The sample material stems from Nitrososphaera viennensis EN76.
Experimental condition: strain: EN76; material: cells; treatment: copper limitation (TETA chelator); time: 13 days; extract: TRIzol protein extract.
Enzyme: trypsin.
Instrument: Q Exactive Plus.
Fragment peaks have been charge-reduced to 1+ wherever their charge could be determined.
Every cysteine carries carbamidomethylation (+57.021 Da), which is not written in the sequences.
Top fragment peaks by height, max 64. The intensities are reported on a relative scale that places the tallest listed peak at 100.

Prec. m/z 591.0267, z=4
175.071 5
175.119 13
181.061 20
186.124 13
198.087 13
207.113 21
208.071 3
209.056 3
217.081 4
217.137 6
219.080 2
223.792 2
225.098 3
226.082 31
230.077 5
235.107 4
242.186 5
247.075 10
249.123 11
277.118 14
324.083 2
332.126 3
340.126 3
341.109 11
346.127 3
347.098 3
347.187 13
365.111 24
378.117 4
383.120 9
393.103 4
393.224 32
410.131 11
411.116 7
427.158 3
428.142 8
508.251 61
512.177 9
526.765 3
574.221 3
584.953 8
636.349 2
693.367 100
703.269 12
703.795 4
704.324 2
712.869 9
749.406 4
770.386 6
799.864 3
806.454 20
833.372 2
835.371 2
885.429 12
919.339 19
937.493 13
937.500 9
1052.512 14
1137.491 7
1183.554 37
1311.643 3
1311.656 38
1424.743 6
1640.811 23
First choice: QNDSFETDLKMDMLGKDAFR
Match probability: 0.99
PTMs: none
Formula: C100H157N27O35S2
Calculated monoisotopic mass: 2360.0777 Da
Bond coverage: 14 of 19
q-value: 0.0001
Observed mass: 2360.078 Da
Annotation:
693.367 → y6
508.251 → y4
1311.656 → y11
1183.554 → y10
393.224 → y3
226.082 → b2-NH3
1640.811 → y14
207.113 → internal-SF-CO
806.454 → y7
919.339 → b8-H2O
277.118 → internal-FE
1052.512 → y9
347.187 → y6 2+
186.124 → internal-GK
175.119 → y1
937.493 → y8
703.269 → b6-H2O
885.429 → y15 2+
341.109 → b3-NH3
249.123 → internal-FE-CO
247.075 → internal-MD
712.869 → y12 2+
428.142 → b4-NH3
770.386 → y13 2+
1424.743 → y12
230.077 → internal-ND
242.186 → internal-LK
235.107 → internal-SF
703.795 → b12-H2O 2+
217.081 → internal-TD
378.117 → internal-MDM
526.765 → y9 2+
340.126 → b3-H2O
225.098 → b2-H2O
574.221 → b5-H2O
427.158 → b4-H2O
346.127 → internal-ETD
219.080 → internal-MD-CO
636.349 → y5